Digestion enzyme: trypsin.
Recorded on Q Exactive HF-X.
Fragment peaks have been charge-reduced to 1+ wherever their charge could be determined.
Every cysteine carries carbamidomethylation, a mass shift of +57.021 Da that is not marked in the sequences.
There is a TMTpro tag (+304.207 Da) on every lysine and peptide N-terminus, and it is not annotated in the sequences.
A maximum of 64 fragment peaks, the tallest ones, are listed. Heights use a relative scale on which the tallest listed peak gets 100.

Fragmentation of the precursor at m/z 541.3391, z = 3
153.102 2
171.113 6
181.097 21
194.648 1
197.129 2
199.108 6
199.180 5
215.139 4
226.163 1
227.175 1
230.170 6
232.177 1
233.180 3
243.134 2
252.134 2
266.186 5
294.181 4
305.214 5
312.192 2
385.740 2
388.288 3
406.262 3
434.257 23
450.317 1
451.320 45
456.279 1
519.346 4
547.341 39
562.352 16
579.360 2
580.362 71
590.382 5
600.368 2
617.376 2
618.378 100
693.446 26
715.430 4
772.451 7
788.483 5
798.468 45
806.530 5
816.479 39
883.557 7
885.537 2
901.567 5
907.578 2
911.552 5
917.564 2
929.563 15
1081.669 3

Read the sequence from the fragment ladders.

Precursor m/z = 541.3391, charge = 3+, neutral mass = 1620.995 Da.

y series, reading in from the C-terminus, initial value water plus a proton (19.018):
y1 451.320: +432.302 = K(+304.21)
y2 580.362: +129.042 = E
y3 693.446: +113.084 = L/I
y4 806.530: +113.084 = L/I
y5 907.578: +101.048 = T
Taking the last y ion from MH+ leaves 714.42 = a gap, left open

Take a proton (1.007) as the start and read the b series from the N-terminus:
b1 434.257: +433.250 = E with the terminal +304.21
b2 547.341: +113.084 = L/I
b3 618.378: +71.037 = A
b4 715.430: +97.052 = P
b5 816.479: +101.049 = T
b6 929.563: +113.084 = L/I
How far from the last b ion to MH+ minus water? 674.43 = a gap, left open

Peptide matched to the spectrum: EIAPTLIEK, computed mass 1620.995 Da. Caveat: nothing in these steps tells L from I.

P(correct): 0.99
Marked peaks:
171.113,int(PT-CO)
181.097,int(PT-H2O)
197.129,int(TL-H2O)
199.108,int(PT)
199.180,int(LI-CO)
215.139,int(TL)
226.163,y1++
227.175,int(LI)
243.134,int(IE)
294.181,int(PTL-H2O)
305.214,tag ion
312.192,int(PTL)
406.262,a1
434.257,b1
451.320,y1
519.346,a2
547.341,b2
562.352,y2-H2O
580.362,y2
590.382,a3
600.368,b3-H2O
618.378,b3
693.446,y3
715.430,b4
788.483,a5
798.468,b5-H2O
806.530,y4
816.479,b5
901.567,a6
907.578,y5
911.552,b6-H2O
929.563,b6